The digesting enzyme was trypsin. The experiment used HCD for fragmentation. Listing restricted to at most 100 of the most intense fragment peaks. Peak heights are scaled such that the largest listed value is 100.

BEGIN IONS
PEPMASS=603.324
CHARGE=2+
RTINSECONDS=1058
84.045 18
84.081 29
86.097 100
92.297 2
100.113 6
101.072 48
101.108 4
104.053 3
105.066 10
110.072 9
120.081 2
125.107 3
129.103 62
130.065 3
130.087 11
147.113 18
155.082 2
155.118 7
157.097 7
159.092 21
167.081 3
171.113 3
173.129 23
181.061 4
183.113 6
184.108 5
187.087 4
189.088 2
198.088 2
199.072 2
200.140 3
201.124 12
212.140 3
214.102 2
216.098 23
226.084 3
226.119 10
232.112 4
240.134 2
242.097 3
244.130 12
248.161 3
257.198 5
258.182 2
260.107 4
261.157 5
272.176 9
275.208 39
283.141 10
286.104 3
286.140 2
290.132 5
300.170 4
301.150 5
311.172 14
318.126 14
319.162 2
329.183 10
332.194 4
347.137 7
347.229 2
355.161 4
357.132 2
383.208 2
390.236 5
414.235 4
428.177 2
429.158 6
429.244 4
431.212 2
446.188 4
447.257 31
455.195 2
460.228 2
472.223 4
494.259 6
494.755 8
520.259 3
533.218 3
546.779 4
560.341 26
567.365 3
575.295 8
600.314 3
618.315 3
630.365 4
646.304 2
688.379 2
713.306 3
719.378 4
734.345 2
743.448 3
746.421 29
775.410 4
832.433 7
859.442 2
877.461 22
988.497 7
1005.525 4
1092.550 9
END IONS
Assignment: LSQMWIGDKK [confident, 99%]
Mods: none | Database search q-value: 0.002 | Precursor neutral mass: 1204.633 Da | Cleavage: one end was not made by the enzyme
Assignments: 86.097 Imm-L/I; 129.103 y1-18; 101.072 Imm-Q; 275.208 y2; 447.257 y4; 84.081 Imm-K-17; 746.421 y6; 560.341 y5; 216.098 internal-SQ; 173.129 a2; 877.461 y7; 159.092 Imm-W; 84.045 Imm-Q-17; 147.113 y1; 311.172 b3-18; 318.126 internal-MW; 201.124 b2; 244.130 internal-DK; 130.087 y1-17; 329.183 b3; 272.176 internal-WI-28; 1092.550 y9; 494.755 y8-17^2; 347.137 internal-SQM; 988.497 y8-17; 183.113 b2-18; 494.259 y8-18^2; 257.198 y2-18; 290.132 internal-MW-28; 301.150 internal-GDK; 390.236 y3; 232.112 internal-QM-28; 414.235 internal-IGDK; 260.107 internal-QM; 446.188 internal-QMW; 472.223 internal-WIGD; 1005.525 y8; 101.108 Imm-K; 546.779 y9^2; 429.244 y4-18; 300.170 internal-WI; 533.218 internal-SQMW; 104.053 Imm-M; 171.113 internal-IG; 646.304 b5; 431.212 internal-MWI; 198.088 internal-SQ-18; 286.140 internal-IGD; 258.182 y2-17